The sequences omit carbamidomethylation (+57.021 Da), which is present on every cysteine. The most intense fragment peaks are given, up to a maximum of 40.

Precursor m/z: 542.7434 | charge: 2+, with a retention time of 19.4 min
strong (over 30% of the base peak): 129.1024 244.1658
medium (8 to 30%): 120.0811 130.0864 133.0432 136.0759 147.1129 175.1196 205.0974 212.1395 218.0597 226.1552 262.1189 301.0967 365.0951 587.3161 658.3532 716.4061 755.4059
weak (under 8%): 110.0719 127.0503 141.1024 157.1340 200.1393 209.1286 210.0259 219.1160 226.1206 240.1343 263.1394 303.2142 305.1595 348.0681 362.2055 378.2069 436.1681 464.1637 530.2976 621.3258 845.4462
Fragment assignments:
y1 +K 147.1129
y2 +P 244.1658
y5 +YVD 621.3258
b2 +CG 218.0597
b3 +M[Oxidation] 365.0951
b4 +V 464.1637
y1-H2O 129.1024
y1-NH3 130.0864
y2-H2O 226.1552
b3-CH4SO 301.0967
a1 133.0432
a4 436.1681
internal VYV 362.2055
immonium Y 136.0759
Matches:
  CGM[Oxidation]VYVDPK - 0.99
Mods: oxidation on M3
Chemical formula: C46H73N11O15S2
Calculated monoisotopic mass: 1083.4729 Da
Share of listed intensity explained: 54%
Bonds covered: 5 of 8

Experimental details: Organism(s): Homo sapiens. Sample details: material: ejaculated spermatozoa. Proteins were subjected to digestion with trypsin. Fragment ions were generated by HCD.